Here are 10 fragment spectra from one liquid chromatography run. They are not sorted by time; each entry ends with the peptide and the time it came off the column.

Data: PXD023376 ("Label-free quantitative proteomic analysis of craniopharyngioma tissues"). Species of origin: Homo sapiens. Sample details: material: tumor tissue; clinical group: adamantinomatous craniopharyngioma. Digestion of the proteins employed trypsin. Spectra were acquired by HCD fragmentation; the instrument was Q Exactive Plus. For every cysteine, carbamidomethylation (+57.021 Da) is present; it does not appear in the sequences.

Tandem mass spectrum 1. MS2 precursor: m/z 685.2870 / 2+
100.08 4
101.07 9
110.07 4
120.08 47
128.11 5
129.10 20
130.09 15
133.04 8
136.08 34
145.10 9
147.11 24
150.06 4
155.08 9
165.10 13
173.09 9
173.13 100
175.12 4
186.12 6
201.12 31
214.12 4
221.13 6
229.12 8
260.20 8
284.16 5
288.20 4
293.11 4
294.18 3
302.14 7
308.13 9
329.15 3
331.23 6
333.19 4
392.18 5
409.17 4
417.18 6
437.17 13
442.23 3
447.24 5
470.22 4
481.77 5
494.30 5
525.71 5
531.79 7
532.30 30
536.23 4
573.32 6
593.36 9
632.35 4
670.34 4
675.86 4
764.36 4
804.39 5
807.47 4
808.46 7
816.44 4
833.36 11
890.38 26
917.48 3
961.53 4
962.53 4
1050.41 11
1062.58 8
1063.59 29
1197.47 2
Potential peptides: {"ATFCGPCENWK": 0.99}
Peak annotations:
100.08 4 ?
101.07 9 ?
110.07 4 ?
120.08 47 immonium F
128.11 5 ?
129.10 20 y1-H2O
130.09 15 y1-NH3
133.04 8 immonium C(cam)
136.08 34 ?
145.10 9 a2
147.11 24 y1
150.06 4 ?
155.08 9 b2-H2O
165.10 13 ?
173.09 9 b2
173.13 100 ?
175.12 4 ?
186.12 6 ?
201.12 31 ?
214.12 4 ?
221.13 6 ?
229.12 8 ?
260.20 8 ?
284.16 5 ?
288.20 4 ?
293.11 4 ?
294.18 3 ?
302.14 7 b3-H2O
308.13 9 ?
329.15 3 ?
331.23 6 ?
333.19 4 y2
392.18 5 ?
409.17 4 ?
417.18 6 y6^2+
437.17 13 ?
442.23 3 ?
447.24 5 y3
470.22 4 ?
481.77 5 ?
494.30 5 ?
525.71 5 y8^2+
531.79 7 ?
532.30 30 ?
536.23 4 ?
573.32 6 ?
593.36 9 ?
632.35 4 ?
670.34 4 ?
675.86 4 ?
764.36 4 ?
804.39 5 ?
807.47 4 ?
808.46 7 ?
816.44 4 ?
833.36 11 y6
890.38 26 y7
917.48 3 ?
961.53 4 ?
962.53 4 ?
1050.41 11 y8
1062.58 8 ?
1063.59 29 ?
1197.47 2 y9
tR = 48.8 min

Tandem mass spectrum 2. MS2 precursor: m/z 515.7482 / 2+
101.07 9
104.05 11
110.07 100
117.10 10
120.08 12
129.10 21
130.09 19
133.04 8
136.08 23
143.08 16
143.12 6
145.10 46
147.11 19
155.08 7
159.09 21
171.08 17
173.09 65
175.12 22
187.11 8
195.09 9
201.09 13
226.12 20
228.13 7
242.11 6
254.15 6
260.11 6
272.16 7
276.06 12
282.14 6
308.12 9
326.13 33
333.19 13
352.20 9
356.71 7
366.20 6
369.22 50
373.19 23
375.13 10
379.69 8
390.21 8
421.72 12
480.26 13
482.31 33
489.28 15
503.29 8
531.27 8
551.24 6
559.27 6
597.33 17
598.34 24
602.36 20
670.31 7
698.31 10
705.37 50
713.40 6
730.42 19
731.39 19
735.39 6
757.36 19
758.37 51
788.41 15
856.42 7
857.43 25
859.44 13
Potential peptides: {"MGHPQFWK": 0.99}
Peak annotations:
101.07 9 immonium Q
104.05 11 immonium M
110.07 100 immonium H
117.10 10 ?
120.08 12 immonium F
129.10 21 y1-H2O
130.09 19 y1-NH3
133.04 8 ?
136.08 23 ?
143.08 16 ?
143.12 6 ?
145.10 46 ?
147.11 19 y1
155.08 7 ?
159.09 21 immonium W
171.08 17 ?
173.09 65 ?
175.12 22 ?
187.11 8 ?
195.09 9 ?
201.09 13 ?
226.12 20 ?
228.13 7 ?
242.11 6 ?
254.15 6 ?
260.11 6 ?
272.16 7 ?
276.06 12 ?
282.14 6 ?
308.12 9 b3-H2O
326.13 33 b3
333.19 13 y2
352.20 9 ?
356.71 7 ?
366.20 6 ?
369.22 50 ?
373.19 23 PQF internal
375.13 10 ?
379.69 8 ?
390.21 8 ?
421.72 12 y6^2+
480.26 13 y3
482.31 33 ?
489.28 15 ?
503.29 8 ?
531.27 8 ?
551.24 6 b5
559.27 6 PQFW internal
597.33 17 ?
598.34 24 ?
602.36 20 ?
670.31 7 a6
698.31 10 b6
705.37 50 y5
713.40 6 ?
730.42 19 ?
731.39 19 ?
735.39 6 ?
757.36 19 ?
758.37 51 ?
788.41 15 ?
856.42 7 ?
857.43 25 ?
859.44 13 ?
tR = 36.3 min

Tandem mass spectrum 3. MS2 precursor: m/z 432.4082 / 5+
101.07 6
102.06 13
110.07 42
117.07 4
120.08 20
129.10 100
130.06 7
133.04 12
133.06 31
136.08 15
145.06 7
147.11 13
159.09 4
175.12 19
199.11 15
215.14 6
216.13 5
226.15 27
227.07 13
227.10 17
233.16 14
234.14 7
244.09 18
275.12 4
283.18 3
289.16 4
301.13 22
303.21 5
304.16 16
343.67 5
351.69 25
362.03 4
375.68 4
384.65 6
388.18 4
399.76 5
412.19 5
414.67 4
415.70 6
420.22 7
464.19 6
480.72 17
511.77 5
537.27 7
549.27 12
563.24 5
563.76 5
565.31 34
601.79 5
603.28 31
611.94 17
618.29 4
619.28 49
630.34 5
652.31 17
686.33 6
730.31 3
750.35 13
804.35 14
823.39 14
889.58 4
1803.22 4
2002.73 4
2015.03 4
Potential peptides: {"VPKPESGCTEIHHHEWSK": 0.99}
Peak annotations:
101.07 6 ?
102.06 13 immonium E
110.07 42 immonium H
117.07 4 ?
120.08 20 ?
129.10 100 y1-H2O
130.06 7 ?
133.04 12 immonium C(cam)
133.06 31 ?
136.08 15 ?
145.06 7 ?
147.11 13 y1
159.09 4 immonium W
175.12 19 ?
199.11 15 ?
215.14 6 ?
216.13 5 y2-H2O
226.15 27 ?
227.07 13 ?
227.10 17 ?
233.16 14 ?
234.14 7 y2
244.09 18 ?
275.12 4 ?
283.18 3 ?
289.16 4 ?
301.13 22 ?
303.21 5 ?
304.16 16 ?
343.67 5 y5^2+
351.69 25 ?
362.03 4 ?
375.68 4 ?
384.65 6 ?
388.18 4 ?
399.76 5 ?
412.19 5 y6^2+
414.67 4 ?
415.70 6 ?
420.22 7 y3
464.19 6 ?
480.72 17 y7^2+
511.77 5 ?
537.27 7 y8^2+
549.27 12 y4
563.24 5 ?
563.76 5 ?
565.31 34 ?
601.79 5 y9^2+
603.28 31 ?
611.94 17 y15^3+
618.29 4 ?
619.28 49 ?
630.34 5 ?
652.31 17 y10^2+
686.33 6 y5
730.31 3 ?
750.35 13 ?
804.35 14 y13^2+
823.39 14 y6
889.58 4 ?
1803.22 4 ?
2002.73 4 ?
2015.03 4 ?
tR = 22.5 min

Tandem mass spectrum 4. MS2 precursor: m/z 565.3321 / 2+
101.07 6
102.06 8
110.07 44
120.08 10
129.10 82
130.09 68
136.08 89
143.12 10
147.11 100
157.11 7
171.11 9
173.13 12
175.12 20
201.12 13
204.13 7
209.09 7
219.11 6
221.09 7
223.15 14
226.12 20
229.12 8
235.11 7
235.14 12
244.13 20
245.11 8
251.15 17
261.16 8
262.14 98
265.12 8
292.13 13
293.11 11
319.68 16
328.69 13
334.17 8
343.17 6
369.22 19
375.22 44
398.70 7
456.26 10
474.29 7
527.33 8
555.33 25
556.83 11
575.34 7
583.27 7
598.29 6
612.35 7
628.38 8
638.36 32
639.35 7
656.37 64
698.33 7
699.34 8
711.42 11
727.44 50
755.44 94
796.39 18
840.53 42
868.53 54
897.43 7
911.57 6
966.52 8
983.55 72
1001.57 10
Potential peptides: {"RGELVTVLDK": 0.99}
Peak annotations:
101.07 6 ?
102.06 8 immonium E
110.07 44 ?
120.08 10 ?
129.10 82 y1-H2O
130.09 68 y1-NH3
136.08 89 ?
143.12 10 ?
147.11 100 y1
157.11 7 ?
171.11 9 ?
173.13 12 VT-CO internal
175.12 20 ?
201.12 13 VT internal
204.13 7 ?
209.09 7 ?
219.11 6 ?
221.09 7 ?
223.15 14 ?
226.12 20 ?
229.12 8 LD internal
235.11 7 ?
235.14 12 ?
244.13 20 y2-H2O
245.11 8 y2-NH3
251.15 17 ?
261.16 8 ?
262.14 98 y2
265.12 8 ?
292.13 13 ?
293.11 11 ?
319.68 16 b6-H2O^2+
328.69 13 b6^2+
334.17 8 ?
343.17 6 b3
369.22 19 b7-H2O^2+
375.22 44 y3
398.70 7 ?
456.26 10 b4
474.29 7 y4
527.33 8 a5
555.33 25 b5
556.83 11 ?
575.34 7 y5
583.27 7 ?
598.29 6 ?
612.35 7 ?
628.38 8 a6
638.36 32 b6-H2O
639.35 7 ?
656.37 64 b6
698.33 7 ?
699.34 8 ?
711.42 11 ?
727.44 50 a7
755.44 94 b7
796.39 18 ?
840.53 42 a8
868.53 54 b8
897.43 7 ?
911.57 6 ?
966.52 8 b9-NH3
983.55 72 b9
1001.57 10 ?
tR = 43.0 min

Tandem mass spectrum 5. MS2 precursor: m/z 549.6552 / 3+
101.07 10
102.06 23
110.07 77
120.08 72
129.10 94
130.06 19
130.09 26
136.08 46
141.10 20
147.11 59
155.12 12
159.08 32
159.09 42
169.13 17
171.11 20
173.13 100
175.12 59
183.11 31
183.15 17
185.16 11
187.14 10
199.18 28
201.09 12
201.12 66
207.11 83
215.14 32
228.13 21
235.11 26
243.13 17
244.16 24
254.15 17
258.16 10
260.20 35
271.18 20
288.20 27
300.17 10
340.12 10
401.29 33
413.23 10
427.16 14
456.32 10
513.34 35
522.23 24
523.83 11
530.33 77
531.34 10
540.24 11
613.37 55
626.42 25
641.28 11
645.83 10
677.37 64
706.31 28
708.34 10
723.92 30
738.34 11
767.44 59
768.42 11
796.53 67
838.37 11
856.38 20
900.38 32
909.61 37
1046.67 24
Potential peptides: {"LSAEEAHLGILGPVIK": 0.99}
Peak annotations:
101.07 10 ?
102.06 23 immonium E
110.07 77 immonium H
120.08 72 ?
129.10 94 y1-H2O
130.06 19 ?
130.09 26 y1-NH3
136.08 46 ?
141.10 20 ?
147.11 59 y1
155.12 12 ?
159.08 32 ?
159.09 42 ?
169.13 17 ?
171.11 20 ?
173.13 100 a2
175.12 59 ?
183.11 31 b2-H2O
183.15 17 ?
185.16 11 ?
187.14 10 ?
199.18 28 ?
201.09 12 ?
201.12 66 b2
207.11 83 ?
215.14 32 ?
228.13 21 ?
235.11 26 ?
243.13 17 ?
244.16 24 a3
254.15 17 b3-H2O
258.16 10 ?
260.20 35 y2
271.18 20 ?
288.20 27 ?
300.17 10 ?
340.12 10 ?
401.29 33 ?
413.23 10 ?
427.16 14 ?
456.32 10 y4
513.34 35 y5
522.23 24 ?
523.83 11 ?
530.33 77 ?
531.34 10 ?
540.24 11 ?
613.37 55 ?
626.42 25 y6
641.28 11 ?
645.83 10 ?
677.37 64 ?
706.31 28 ?
708.34 10 ?
723.92 30 y14^2+
738.34 11 b7
767.44 59 y15^2+
768.42 11 ?
796.53 67 y8
838.37 11 ?
856.38 20 ?
900.38 32 ?
909.61 37 y9
1046.67 24 y10
tR = 112.9 min

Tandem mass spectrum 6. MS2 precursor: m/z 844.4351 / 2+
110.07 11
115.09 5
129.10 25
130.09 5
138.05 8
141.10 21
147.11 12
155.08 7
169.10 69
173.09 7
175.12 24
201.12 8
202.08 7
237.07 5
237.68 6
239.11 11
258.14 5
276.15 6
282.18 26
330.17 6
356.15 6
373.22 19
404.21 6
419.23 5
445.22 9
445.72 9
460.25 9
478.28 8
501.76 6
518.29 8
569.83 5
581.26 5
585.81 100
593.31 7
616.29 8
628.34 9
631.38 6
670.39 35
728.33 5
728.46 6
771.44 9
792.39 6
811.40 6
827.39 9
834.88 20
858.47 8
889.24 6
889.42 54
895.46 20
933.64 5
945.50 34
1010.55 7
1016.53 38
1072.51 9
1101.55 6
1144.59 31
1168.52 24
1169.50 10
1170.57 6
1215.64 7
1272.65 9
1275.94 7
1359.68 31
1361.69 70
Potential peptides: {"ATRSGAQASSTPLSPTR": 0.90}
Peak annotations:
110.07 11 ?
115.09 5 ?
129.10 25 ?
130.09 5 ?
138.05 8 ?
141.10 21 ?
147.11 12 ?
155.08 7 b2-H2O
169.10 69 ?
173.09 7 b2
175.12 24 y1
201.12 8 ?
202.08 7 ?
237.07 5 ?
237.68 6 ?
239.11 11 ?
258.14 5 ?
276.15 6 ?
282.18 26 ?
330.17 6 ?
356.15 6 ?
373.22 19 y3
404.21 6 ?
419.23 5 ?
445.22 9 ?
445.72 9 ?
460.25 9 y4
478.28 8 ?
501.76 6 ?
518.29 8 ?
569.83 5 ?
581.26 5 ?
585.81 100 ?
593.31 7 ?
616.29 8 ?
628.34 9 ?
631.38 6 ?
670.39 35 y6
728.33 5 ?
728.46 6 ?
771.44 9 y7
792.39 6 ?
811.40 6 ?
827.39 9 ?
834.88 20 ?
858.47 8 y8
889.24 6 ?
889.42 54 ?
895.46 20 ?
933.64 5 ?
945.50 34 y9
1010.55 7 ?
1016.53 38 y10
1072.51 9 ?
1101.55 6 ?
1144.59 31 y11
1168.52 24 ?
1169.50 10 ?
1170.57 6 ?
1215.64 7 y12
1272.65 9 y13
1275.94 7 ?
1359.68 31 y14
1361.69 70 ?
tR = 30.7 min

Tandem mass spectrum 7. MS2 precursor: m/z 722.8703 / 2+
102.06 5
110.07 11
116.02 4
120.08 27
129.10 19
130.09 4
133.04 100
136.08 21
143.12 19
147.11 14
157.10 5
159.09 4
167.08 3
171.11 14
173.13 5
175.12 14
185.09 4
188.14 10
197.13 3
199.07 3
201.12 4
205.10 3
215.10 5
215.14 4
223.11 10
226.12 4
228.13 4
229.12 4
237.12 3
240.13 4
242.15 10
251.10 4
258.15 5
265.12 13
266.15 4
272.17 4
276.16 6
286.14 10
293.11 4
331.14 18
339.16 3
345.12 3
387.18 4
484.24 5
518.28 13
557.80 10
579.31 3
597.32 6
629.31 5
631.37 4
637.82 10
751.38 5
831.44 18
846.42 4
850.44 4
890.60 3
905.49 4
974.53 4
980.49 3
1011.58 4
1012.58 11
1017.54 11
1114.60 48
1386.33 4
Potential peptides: {"GLCPSVAEIIEEK": 0.99}
Peak annotations:
102.06 5 immonium E
110.07 11 ?
116.02 4 ?
120.08 27 ?
129.10 19 y1-H2O
130.09 4 y1-NH3
133.04 100 immonium C(cam)
136.08 21 ?
143.12 19 a2
147.11 14 y1
157.10 5 ?
159.09 4 ?
167.08 3 ?
171.11 14 b2
173.13 5 ?
175.12 14 ?
185.09 4 ?
188.14 10 ?
197.13 3 ?
199.07 3 ?
201.12 4 ?
205.10 3 ?
215.10 5 ?
215.14 4 ?
223.11 10 ?
226.12 4 ?
228.13 4 ?
229.12 4 ?
237.12 3 ?
240.13 4 ?
242.15 10 ?
251.10 4 ?
258.15 5 y2-H2O
265.12 13 ?
266.15 4 ?
272.17 4 ?
276.16 6 y2
286.14 10 ?
293.11 4 ?
331.14 18 b3
339.16 3 ?
345.12 3 ?
387.18 4 y3-H2O
484.24 5 PSVAE internal
518.28 13 y4
557.80 10 y10^2+
579.31 3 ?
597.32 6 PSVAEI internal
629.31 5 y11-NH3^2+
631.37 4 y5
637.82 10 y11^2+
751.38 5 ?
831.44 18 y7
846.42 4 ?
850.44 4 ?
890.60 3 ?
905.49 4 ?
974.53 4 ?
980.49 3 ?
1011.58 4 ?
1012.58 11 ?
1017.54 11 y9
1114.60 48 y10
1386.33 4 ?
tR = 116.4 min

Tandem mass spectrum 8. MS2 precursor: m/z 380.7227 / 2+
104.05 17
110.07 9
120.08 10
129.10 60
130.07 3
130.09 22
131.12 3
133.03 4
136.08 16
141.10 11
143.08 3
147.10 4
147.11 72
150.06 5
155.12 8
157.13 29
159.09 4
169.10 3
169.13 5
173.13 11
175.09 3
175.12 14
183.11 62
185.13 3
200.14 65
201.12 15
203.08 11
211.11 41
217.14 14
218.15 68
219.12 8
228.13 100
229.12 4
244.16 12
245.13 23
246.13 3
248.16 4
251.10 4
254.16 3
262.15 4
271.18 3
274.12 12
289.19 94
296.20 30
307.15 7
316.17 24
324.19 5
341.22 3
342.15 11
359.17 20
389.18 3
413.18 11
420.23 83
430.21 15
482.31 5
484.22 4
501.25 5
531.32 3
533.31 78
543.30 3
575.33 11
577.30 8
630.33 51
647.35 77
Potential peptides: {"LNIMAAK": 0.99}
Peak annotations:
104.05 17 immonium M
110.07 9 ?
120.08 10 ?
129.10 60 y1-H2O
130.07 3 ?
130.09 22 y1-NH3
131.12 3 ?
133.03 4 ?
136.08 16 ?
141.10 11 ?
143.08 3 AA internal
147.10 4 ?
147.11 72 y1
150.06 5 ?
155.12 8 ?
157.13 29 ?
159.09 4 ?
169.10 3 ?
169.13 5 ?
173.13 11 ?
175.09 3 MA-CO internal
175.12 14 ?
183.11 62 ?
185.13 3 ?
200.14 65 a2
201.12 15 y2-NH3
203.08 11 MA internal
211.11 41 b2-NH3
217.14 14 IM-CO internal
218.15 68 y2
219.12 8 ?
228.13 100 b2
229.12 4 ?
244.16 12 ?
245.13 23 IM internal
246.13 3 ?
248.16 4 ?
251.10 4 ?
254.16 3 ?
262.15 4 ?
271.18 3 y3-H2O
274.12 12 MAA internal
289.19 94 y3
296.20 30 ?
307.15 7 ?
316.17 24 IMA internal
324.19 5 b3-NH3
341.22 3 b3
342.15 11 ?
359.17 20 NIM internal
389.18 3 ?
413.18 11 ?
420.23 83 y4
430.21 15 NIMA internal
482.31 5 ?
484.22 4 ?
501.25 5 ?
531.32 3 ?
533.31 78 y5
543.30 3 b5
575.33 11 ?
577.30 8 ?
630.33 51 y6-NH3
647.35 77 y6
tR = 38.1 min

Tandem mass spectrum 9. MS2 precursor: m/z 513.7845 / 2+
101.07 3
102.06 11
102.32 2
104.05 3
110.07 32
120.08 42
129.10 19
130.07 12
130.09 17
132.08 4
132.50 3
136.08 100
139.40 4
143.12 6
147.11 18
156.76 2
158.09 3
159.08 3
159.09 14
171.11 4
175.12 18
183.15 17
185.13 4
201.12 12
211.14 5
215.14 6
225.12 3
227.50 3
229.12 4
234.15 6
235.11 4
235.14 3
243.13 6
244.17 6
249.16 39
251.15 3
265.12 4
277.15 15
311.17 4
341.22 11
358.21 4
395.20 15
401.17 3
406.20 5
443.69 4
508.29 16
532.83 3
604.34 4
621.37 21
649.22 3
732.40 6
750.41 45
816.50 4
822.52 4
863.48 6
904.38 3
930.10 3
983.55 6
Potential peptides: {"YLELLGYR": 0.99}
Peak annotations:
101.07 3 ?
102.06 11 immonium E
102.32 2 ?
104.05 3 ?
110.07 32 ?
120.08 42 ?
129.10 19 ?
130.07 12 ?
130.09 17 ?
132.08 4 ?
132.50 3 ?
136.08 100 immonium Y
139.40 4 ?
143.12 6 LG-CO internal
147.11 18 ?
156.76 2 ?
158.09 3 y1-NH3
159.08 3 ?
159.09 14 ?
171.11 4 LG internal
175.12 18 y1
183.15 17 ?
185.13 4 ?
201.12 12 ?
211.14 5 ?
215.14 6 LE-CO internal
225.12 3 LE-H2O internal
227.50 3 ?
229.12 4 ?
234.15 6 ?
235.11 4 ?
235.14 3 ?
243.13 6 LE internal
244.17 6 ?
249.16 39 a2
251.15 3 ?
265.12 4 ?
277.15 15 b2
311.17 4 ?
341.22 11 ?
358.21 4 ?
395.20 15 y3
401.17 3 ?
406.20 5 b3
443.69 4 ?
508.29 16 y4
532.83 3 ?
604.34 4 y5-NH3
621.37 21 y5
649.22 3 ?
732.40 6 y6-H2O
750.41 45 y6
816.50 4 ?
822.52 4 ?
863.48 6 ?
904.38 3 ?
930.10 3 ?
983.55 6 ?
tR = 107.1 min

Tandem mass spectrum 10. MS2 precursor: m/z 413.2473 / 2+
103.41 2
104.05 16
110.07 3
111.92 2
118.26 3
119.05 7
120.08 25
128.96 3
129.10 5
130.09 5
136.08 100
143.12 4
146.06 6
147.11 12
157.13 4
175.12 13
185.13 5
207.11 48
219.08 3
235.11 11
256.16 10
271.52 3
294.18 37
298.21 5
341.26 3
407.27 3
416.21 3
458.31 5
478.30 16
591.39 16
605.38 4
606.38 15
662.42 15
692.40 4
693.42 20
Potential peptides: {"YALAIFK": 0.99}
Peak annotations:
103.41 2 ?
104.05 16 ?
110.07 3 ?
111.92 2 ?
118.26 3 ?
119.05 7 ?
120.08 25 immonium F
128.96 3 ?
129.10 5 y1-H2O
130.09 5 y1-NH3
136.08 100 immonium Y
143.12 4 ?
146.06 6 ?
147.11 12 y1
157.13 4 AL-CO internal
175.12 13 ?
185.13 5 AL internal
207.11 48 a2
219.08 3 ?
235.11 11 b2
256.16 10 ALA internal
271.52 3 ?
294.18 37 y2
298.21 5 LAI internal
341.26 3 ?
407.27 3 y3
416.21 3 ?
458.31 5 ?
478.30 16 y4
591.39 16 y5
605.38 4 ?
606.38 15 ?
662.42 15 y6
692.40 4 ?
693.42 20 ?
tR = 88.4 min